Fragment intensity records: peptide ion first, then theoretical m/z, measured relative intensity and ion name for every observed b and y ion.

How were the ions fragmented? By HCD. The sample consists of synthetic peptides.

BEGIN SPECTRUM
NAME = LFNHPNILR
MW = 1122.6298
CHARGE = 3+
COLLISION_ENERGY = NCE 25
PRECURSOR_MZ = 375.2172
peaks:
<175.119, 5.0> <y1>
<261.160, 4.0> <b2>
<288.203, 3.0> <y2>
<306.695, 19.0> <y5^2>
<375.224, 39.0> <y6^2>
<401.287, 3.0> <y3>
<432.246, 52.0> <y7^2>
<505.780, 100.0> <y8^2>
<512.262, 2.0> <b4>
<515.330, 7.0> <y4>
<612.383, 77.0> <y5>
<723.357, 1.0> <b6>
<749.442, 7.0> <y6>
END SPECTRUM

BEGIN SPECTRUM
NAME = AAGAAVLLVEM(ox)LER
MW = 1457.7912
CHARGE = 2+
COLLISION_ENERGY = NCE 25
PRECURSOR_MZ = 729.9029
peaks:
<175.119, 11.0> <y1>
<200.103, 16.0> <b3>
<271.140, 25.0> <b4>
<304.162, 12.0> <y2>
<342.177, 31.0> <b5>
<441.246, 49.0> <b6>
<554.330, 28.0> <b7>
<564.281, 12.0> <y4>
<667.414, 17.0> <b8>
<693.324, 43.0> <y5>
<766.482, 8.0> <b9>
<792.392, 60.0> <y6>
<905.476, 69.0> <y7>
<1018.560, 100.0> <y8>
<1117.629, 42.0> <y9>
<1188.666, 28.0> <y10>
END SPECTRUM

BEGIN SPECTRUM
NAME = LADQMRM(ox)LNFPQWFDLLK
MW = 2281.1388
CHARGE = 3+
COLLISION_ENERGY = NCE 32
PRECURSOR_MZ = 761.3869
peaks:
<147.113, 18.0> <y1>
<185.128, 32.0> <b2>
<260.197, 13.0> <y2>
<300.155, 10.0> <b3>
<358.181, 3.0> <b6^2>
<373.281, 16.0> <y3>
<428.214, 6.0> <b4>
<431.699, 9.0> <b7^2>
<488.241, 6.0> <b8^2>
<488.308, 14.0> <y4>
<523.787, 44.0> <y8^2>
<545.263, 24.0> <b9^2>
<559.254, 8.0> <b5>
<597.321, 11.0> <y9^2>
<618.797, 14.0> <b10^2>
<635.376, 23.0> <y5>
<715.356, 7.0> <b6>
<821.456, 42.0> <y6>
<862.391, 12.0> <b7>
<927.973, 3.0> <y14^2>
<949.514, 21.0> <y7>
<955.440, 2.0> <b15^2>
<975.475, 12.0> <b8>
<992.003, 5.0> <y15^2>
<1046.567, 100.0> <y8>
<1049.516, 13.0> <y16^2>
<1085.035, 8.0> <y17^2>
<1089.518, 30.0> <b9>
<1193.635, 9.0> <y9>
<1236.586, 23.0> <b10>
<1307.678, 5.0> <y10>
<1461.698, 2.0> <b12>
END SPECTRUM

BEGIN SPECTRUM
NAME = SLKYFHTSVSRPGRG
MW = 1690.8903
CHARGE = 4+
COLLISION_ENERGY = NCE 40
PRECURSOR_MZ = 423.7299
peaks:
<201.123, 100.0> <b2>
<232.140, 3.0> <y2>
<271.662, 3.0> <y5^2>
<289.162, 5.0> <y3>
<315.178, 9.0> <y6^2>
<351.856, 8.0> <y10^3>
<364.712, 7.0> <y7^2>
<386.215, 47.0> <y4>
<400.879, 3.0> <y11^3>
<408.228, 24.0> <y8^2>
<439.232, 5.0> <b7^2>
<458.752, 52.0> <y9^2>
<482.748, 5.0> <b8^2>
<492.282, 5.0> <b4>
<527.281, 37.0> <y10^2>
<532.282, 4.0> <b9^2>
<600.815, 30.0> <y11^2>
<682.347, 19.0> <y12^2>
<702.375, 9.0> <b12^2>
<815.448, 5.0> <y8>
<916.496, 5.0> <y9>
END SPECTRUM

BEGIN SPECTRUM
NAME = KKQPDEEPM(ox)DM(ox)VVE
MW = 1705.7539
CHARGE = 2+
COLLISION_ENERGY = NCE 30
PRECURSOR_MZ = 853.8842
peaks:
<148.060, 7.0> <y1>
<247.129, 22.0> <y2>
<257.197, 13.0> <b2>
<385.256, 36.0> <b3>
<493.233, 6.0> <y4>
<550.258, 3.0> <b9^2>
<597.336, 12.0> <b5>
<607.772, 32.0> <b10^2>
<681.289, 81.0> <b11^2>
<726.378, 16.0> <b6>
<730.823, 100.0> <b12^2>
<780.358, 61.0> <b13^2>
<852.348, 24.0> <y7>
<855.421, 40.0> <b7>
<952.473, 2.0> <b8>
<981.390, 2.0> <y8>
<1099.509, 5.0> <b9>
<1214.536, 8.0> <b10>
<1322.513, 4.0> <y11>
<1361.571, 3.0> <b11>
<1460.640, 1.0> <b12>
END SPECTRUM

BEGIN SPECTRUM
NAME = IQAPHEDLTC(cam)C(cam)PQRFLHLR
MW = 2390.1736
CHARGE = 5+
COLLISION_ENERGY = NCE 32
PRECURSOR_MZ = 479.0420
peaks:
<175.119, 13.0> <y1>
<213.135, 1.0> <y3^2>
<242.150, 7.0> <b2>
<288.203, 6.0> <y2>
<356.214, 8.0> <y8^3>
<409.557, 2.0> <y9^3>
<421.261, 2.0> <y6^2>
<425.262, 9.0> <y3>
<462.901, 4.0> <y10^3>
<485.291, 5.0> <y7^2>
<496.583, 1.0> <y11^3>
<533.817, 100.0> <y8^2>
<613.832, 45.0> <y9^2>
<661.321, 11.0> <y15^3>
<693.672, 5.0> <y16^3>
<693.848, 70.0> <y10^2>
<744.372, 35.0> <y11^2>
<791.368, 1.0> <b7>
<800.914, 9.0> <y12^2>
<858.427, 14.0> <y13^2>
<922.948, 11.0> <y14^2>
END SPECTRUM

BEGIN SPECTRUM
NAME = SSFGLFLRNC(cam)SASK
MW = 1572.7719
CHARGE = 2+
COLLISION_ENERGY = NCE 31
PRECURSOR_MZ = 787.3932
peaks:
<147.113, 67.0> <y1>
<175.071, 15.0> <b2>
<234.145, 100.0> <y2>
<305.182, 31.0> <y3>
<322.140, 6.0> <b3>
<379.161, 42.0> <b4>
<392.214, 19.0> <y4>
<492.245, 18.0> <b5>
<541.774, 15.0> <y9^2>
<552.245, 9.0> <y5>
<591.790, 3.0> <b10^2>
<598.316, 13.0> <y10^2>
<626.827, 39.0> <y11^2>
<635.306, 2.0> <b11^2>
<639.314, 6.0> <b6>
<666.288, 14.0> <y6>
<700.361, 70.0> <y12^2>
<714.340, 3.0> <b13^2>
<743.877, 25.0> <y13^2>
<822.389, 34.0> <y7>
<908.499, 14.0> <b8>
<935.473, 37.0> <y8>
<1022.542, 10.0> <b9>
<1082.541, 69.0> <y9>
<1182.572, 10.0> <b10>
<1195.625, 14.0> <y10>
<1252.647, 38.0> <y11>
<1269.604, 18.0> <b11>
<1340.642, 52.0> <b12>
<1399.715, 19.0> <y12>
<1427.674, 34.0> <b13>
END SPECTRUM

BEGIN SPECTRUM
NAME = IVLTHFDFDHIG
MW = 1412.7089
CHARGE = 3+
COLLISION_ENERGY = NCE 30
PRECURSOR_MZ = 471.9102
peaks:
<189.123, 34.0> <y2>
<213.160, 60.0> <b2>
<326.182, 24.0> <y3>
<326.244, 6.0> <b3>
<494.220, 100.0> <y8^2>
<544.743, 49.0> <y9^2>
<588.278, 7.0> <y5>
<601.285, 53.0> <y10^2>
<613.304, 8.0> <b10^2>
<650.820, 31.0> <y11^2>
<703.305, 25.0> <y6>
<850.373, 43.0> <y7>
<987.432, 13.0> <y8>
END SPECTRUM

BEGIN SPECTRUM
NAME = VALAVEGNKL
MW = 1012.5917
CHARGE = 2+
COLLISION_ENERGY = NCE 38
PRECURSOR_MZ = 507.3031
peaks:
<132.102, 6.0> <y1>
<171.113, 100.0> <b2>
<260.197, 27.0> <y2>
<284.197, 39.0> <b3>
<355.234, 14.0> <b4>
<374.240, 9.0> <y3>
<431.261, 29.0> <y4>
<560.304, 28.0> <y5>
<659.372, 35.0> <y6>
<730.409, 39.0> <y7>
<843.493, 15.0> <y8>
<914.531, 10.0> <y9>
END SPECTRUM

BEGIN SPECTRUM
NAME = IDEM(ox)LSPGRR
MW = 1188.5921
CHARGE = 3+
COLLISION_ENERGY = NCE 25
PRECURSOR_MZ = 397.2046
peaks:
<175.119, 2.0> <y1>
<229.118, 6.0> <b2>
<243.151, 2.0> <y4^2>
<286.667, 3.0> <y5^2>
<343.209, 4.0> <y6^2>
<416.727, 7.0> <y7^2>
<481.248, 33.0> <y8^2>
<485.294, 2.0> <y4>
<538.761, 100.0> <y9^2>
END SPECTRUM